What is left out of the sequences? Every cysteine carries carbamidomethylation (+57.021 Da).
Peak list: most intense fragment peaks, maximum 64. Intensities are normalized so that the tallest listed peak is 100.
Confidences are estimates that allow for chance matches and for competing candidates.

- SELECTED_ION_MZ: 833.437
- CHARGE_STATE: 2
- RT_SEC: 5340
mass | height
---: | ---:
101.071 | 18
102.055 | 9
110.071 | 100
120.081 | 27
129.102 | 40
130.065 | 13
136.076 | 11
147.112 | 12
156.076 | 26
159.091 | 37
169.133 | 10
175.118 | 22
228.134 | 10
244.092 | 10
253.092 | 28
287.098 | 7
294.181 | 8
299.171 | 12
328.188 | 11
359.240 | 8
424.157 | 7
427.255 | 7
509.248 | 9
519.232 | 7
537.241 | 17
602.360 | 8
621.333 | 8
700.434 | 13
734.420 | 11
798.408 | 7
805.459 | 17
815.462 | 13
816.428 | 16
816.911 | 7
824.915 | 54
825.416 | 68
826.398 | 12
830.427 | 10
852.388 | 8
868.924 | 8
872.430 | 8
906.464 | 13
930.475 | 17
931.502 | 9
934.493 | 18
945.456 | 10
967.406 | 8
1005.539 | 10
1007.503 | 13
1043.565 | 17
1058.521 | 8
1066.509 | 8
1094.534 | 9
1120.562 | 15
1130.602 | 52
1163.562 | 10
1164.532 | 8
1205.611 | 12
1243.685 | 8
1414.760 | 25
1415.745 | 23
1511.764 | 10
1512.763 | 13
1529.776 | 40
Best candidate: HNGNISLDDVIEIAR
Probability: 0.99
Matched intensity: 42%
Backbone bonds with an ion: 9 of 14
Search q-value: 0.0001
Assigned peaks: 102.055 -> imm. E; 110.071 -> imm. H; 175.118 -> y1; 328.188 -> int DVI; 359.240 -> y3; 427.255 -> int IEIA; 519.232 -> b5-NH3; 700.434 -> y6; 815.462 -> y7; 824.915 -> p-NH3^2; 825.416 -> p-NH3^2 13C; 930.475 -> y8; 1043.565 -> y9; 1130.602 -> y10; 1243.685 -> y11; 1414.760 -> y13; 1511.764 -> y14-NH3; 1512.763 -> y14-NH3 13C

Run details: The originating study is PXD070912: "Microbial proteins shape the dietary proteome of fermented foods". The sample: material: tempeh; extract: SDS lysate, S-Trap tryptic peptides. Cleaved with trypsin. The instrument in this experiment was Orbitrap Exploris 480; ions were fragmented by HCD.